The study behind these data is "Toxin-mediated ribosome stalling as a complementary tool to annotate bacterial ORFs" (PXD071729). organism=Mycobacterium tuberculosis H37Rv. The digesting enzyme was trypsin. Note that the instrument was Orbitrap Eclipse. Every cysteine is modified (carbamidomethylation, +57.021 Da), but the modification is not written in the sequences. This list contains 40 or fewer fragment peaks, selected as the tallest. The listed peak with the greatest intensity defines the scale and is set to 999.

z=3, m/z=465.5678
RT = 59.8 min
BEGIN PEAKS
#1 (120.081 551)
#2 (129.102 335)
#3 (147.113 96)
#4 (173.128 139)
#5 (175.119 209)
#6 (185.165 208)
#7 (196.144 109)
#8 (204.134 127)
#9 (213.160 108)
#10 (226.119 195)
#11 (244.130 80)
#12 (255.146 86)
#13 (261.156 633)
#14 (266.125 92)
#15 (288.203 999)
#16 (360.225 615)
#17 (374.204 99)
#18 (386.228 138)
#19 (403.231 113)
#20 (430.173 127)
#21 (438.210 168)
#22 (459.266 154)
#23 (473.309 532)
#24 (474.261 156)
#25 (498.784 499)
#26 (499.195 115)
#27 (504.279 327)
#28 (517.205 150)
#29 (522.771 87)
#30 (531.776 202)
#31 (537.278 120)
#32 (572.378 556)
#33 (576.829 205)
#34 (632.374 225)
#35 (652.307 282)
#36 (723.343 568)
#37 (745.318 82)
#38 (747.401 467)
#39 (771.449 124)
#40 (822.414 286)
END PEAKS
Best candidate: QGFDSIDKTDLR
Confidence: confident
Modifications: none
Matched intensity: 37%
Cleavages seen: 8 of 11
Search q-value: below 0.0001
From protein: Sulfite reductase [ferredoxin] (sir, P9WJ03)
Location: 49-60
Order taken from the database: Q1-F3, S5-I6
Fragment assignments: Imm-F = 120.081, y1 = 175.119, y4-17(2+) = 244.130, y2 = 288.203, y6(2+) = 374.204, y3 = 403.231, b4-18 = 430.173, y8(2+) = 474.261, y4 = 504.279, b5-18 = 517.205, y9-18(2+) = 522.771, y9(2+) = 531.776, y5 = 632.374, b7-18 = 745.318, y6 = 747.401
Probable co-eluting peptide: ATHQVDAVVLVGGK (3+), giving y1 = 147.113, y2 = 204.134, y3 = 261.156, y4 = 360.225, b4 = 438.210, y5 = 473.309, b5 = 537.278, y6 = 572.378, b6 = 652.307, b7 = 723.343, b8 = 822.414